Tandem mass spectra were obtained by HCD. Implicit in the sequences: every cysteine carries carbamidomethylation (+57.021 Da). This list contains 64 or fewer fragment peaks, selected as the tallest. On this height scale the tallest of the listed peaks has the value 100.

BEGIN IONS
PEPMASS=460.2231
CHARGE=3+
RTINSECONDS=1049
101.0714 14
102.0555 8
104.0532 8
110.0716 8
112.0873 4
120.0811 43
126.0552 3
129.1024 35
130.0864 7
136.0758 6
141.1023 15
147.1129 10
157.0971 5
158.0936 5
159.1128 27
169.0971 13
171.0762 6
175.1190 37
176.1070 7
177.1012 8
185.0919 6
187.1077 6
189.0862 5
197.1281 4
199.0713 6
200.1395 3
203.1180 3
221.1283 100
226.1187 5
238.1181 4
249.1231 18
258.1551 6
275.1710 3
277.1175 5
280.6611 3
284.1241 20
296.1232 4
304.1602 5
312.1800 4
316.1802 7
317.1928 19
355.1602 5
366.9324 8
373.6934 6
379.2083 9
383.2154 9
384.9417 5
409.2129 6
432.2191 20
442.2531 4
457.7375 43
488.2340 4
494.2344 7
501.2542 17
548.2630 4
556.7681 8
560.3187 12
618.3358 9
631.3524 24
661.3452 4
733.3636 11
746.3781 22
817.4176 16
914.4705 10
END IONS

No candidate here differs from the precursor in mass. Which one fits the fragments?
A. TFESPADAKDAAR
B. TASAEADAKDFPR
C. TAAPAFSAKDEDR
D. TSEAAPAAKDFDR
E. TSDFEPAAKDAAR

Candidate A, TFESPADAKDAAR.

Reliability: 99%
Assigned peaks: imm. E 102.0555, imm. R-NH3 112.0873, imm. F 120.0811, internal PA-CO 141.1023, internal SP-CO 157.0971, y1-NH3 158.0936, internal PA 169.0971, y1 175.1190, internal SP 185.0919, internal AK 200.1395, a2 221.1283, b2 249.1231, internal FE 277.1175, y5++ 280.6611, internal PAD 284.1241, y6++ 316.1802, y3 317.1928, internal PADA 355.1602, y7++ 373.6934, y8++ 409.2129, y4 432.2191, y9++ 457.7375, y10++ 501.2542, y11-H2O++ 556.7681, y5 560.3187, y6 631.3524, y7 746.3781, y8 817.4176, y9 914.4705